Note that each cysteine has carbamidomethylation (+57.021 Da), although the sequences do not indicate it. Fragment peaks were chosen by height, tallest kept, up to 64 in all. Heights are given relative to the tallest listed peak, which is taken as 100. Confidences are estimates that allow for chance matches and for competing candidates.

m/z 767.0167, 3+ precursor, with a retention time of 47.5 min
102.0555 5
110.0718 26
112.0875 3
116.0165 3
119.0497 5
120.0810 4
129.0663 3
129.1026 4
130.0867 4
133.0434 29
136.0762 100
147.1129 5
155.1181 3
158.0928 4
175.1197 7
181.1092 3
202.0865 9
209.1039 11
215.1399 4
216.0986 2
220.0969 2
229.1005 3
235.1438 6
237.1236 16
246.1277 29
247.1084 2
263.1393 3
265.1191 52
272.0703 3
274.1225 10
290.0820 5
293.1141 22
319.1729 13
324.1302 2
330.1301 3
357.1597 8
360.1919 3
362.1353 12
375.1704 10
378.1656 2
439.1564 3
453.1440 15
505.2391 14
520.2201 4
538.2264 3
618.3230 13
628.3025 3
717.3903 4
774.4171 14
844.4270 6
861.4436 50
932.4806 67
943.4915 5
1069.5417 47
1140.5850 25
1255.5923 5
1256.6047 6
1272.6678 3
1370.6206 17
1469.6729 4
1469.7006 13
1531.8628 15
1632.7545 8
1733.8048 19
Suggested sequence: YECLTYVDDAHASGVLGESGR
Assignment confidence: 99%
Mods: only the fixed ones; Calculated mass: 2298.0223 Da; Share of listed intensity explained: 86%; Backbone bonds with an ion: 17 of 20; Protein: 8-amino-7-ketopelargonate synthase (HMPREF9195_00876, A0AA87NRD8); Observed mass: 2298.028 Da; Order taken from the database: Y1-E2, G17-E18, S19-G20
Fragment assignments: 102.0555 (Imm-E), 110.0718 (Imm-H), 112.0875 (Imm-R-NH3), 133.0434 (Imm-C(cam)), 136.0762 (Imm-Y), 158.0928 (y1-NH3), 175.1197 (y1), 181.1092 (int AH-CO), 209.1039 (int AH), 215.1399 (int LT), 216.0986 (y4-NH3 2+), 235.1438 (int YV-CO), 246.1277 (int CL-CO), 263.1393 (int YV), 265.1191 (a2), 272.0703 (int EC-H2O), 274.1225 (int CL), 290.0820 (int EC), 293.1141 (b2), 319.1729 (y3), 324.1302 (int DAH), 330.1301 (int VDD), 357.1597 (int CLT-H2O), 375.1704 (int CLT), 378.1656 (int YVD), 439.1564 (int DDAH), 453.1440 (b3), 505.2391 (y5), 618.3230 (y6), 628.3025 (y13 2+), 717.3903 (y7), 774.4171 (y8), 844.4270 (y9-NH3), 861.4436 (y9), 932.4806 (y10), 1069.5417 (y11), 1140.5850 (y12), 1255.5923 (y13), 1256.6047 (y13 isotope), 1370.6206 (y14), 1469.7006 (y15), 1632.7545 (y16), 1733.8048 (y17)

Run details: Sample conditions: material: cell pellet. The protein sample was treated with trypsin for digestion. The instrument was Q Exactive.